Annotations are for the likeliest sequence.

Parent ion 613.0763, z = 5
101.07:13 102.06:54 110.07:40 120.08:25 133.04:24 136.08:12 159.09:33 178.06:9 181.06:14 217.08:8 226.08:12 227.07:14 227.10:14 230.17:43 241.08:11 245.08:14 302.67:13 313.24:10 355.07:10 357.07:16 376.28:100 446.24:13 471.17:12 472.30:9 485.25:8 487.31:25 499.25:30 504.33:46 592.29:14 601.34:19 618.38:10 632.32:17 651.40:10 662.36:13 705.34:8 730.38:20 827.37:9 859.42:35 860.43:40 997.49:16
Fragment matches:
y1 376.28
y2 504.33
y3 618.38
b2 446.24
b3 632.32
b5 860.43
b6 997.49
b6 2+ 499.25
b7 2+ 592.29
b9 2+ 705.34
b11 2+ 827.37
y2-NH3 487.31
int(ED-CO) 217.08
int(ED-H2O) 227.07
int(PE) 227.10
int(ED) 245.08
int(PEED) 471.17
Q immonium 101.07
E immonium 102.06
H immonium 110.07
C(cam) immonium 133.04
W immonium 159.09
intact tag 230.17
Best match: (+229.16)-DTWVEHWPEEDEC(+57.02)QDEENQK(+229.16)
Certainty: almost certain, 99%
Runners-up: none
Intensity explained: 71% | Backbone bonds with an ion: 10 of 19 | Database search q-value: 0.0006 | Protein: Complement C3 (C3, P01024) | Protein's organism: Homo sapiens | Precursor neutral mass: 3060.345 Da | Order not shown by the fragments: D1-T2, V4-E5, P8-E9, E10-D11, E12-E17
Probably mixed in: (+229.16)-ELEEEVNNFQK(+229.16), charge 3, m/z 613.00; its peaks: b2 472.30, b3 601.34, y3 651.40, b4 730.38, b5 859.42

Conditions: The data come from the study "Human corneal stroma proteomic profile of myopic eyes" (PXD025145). Derived from Homo sapiens. Sample conditions: run type: fraction series; material: corneal stroma tissue (surgical lenticule); clinical group: myopia; tmt channels: low myopia (3 pools) and high myopia (3 pools); fraction: fraction 2. Protein cleavage by trypsin. Spectra from Q Exactive, fragmentation method HCD.